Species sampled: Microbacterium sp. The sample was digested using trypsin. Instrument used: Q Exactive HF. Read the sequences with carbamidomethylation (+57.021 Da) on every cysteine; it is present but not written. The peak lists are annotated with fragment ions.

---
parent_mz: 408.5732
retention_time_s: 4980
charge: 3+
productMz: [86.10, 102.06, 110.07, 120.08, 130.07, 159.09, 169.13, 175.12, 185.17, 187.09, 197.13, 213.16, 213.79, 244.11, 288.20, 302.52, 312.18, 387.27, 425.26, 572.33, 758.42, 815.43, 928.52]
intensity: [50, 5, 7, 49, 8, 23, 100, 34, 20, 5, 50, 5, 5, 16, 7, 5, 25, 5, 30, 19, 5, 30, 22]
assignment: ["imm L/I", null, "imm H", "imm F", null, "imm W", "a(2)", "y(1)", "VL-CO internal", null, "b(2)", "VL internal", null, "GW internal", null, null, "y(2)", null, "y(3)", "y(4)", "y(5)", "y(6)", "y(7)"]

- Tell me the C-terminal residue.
  R = arginine.

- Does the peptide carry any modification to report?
  No, there is none to report.

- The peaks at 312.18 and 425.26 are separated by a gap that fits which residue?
  Peak-to-peak difference 113.08; matches leucine or isoleucine (L/I), residue mass 113.08.

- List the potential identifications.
  VPVLGWFLHR
ID confidence: very strong

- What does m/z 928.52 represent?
  It is y(7) at m/z 928.52: the last 7 residues (LGWFLHR), charge 1+.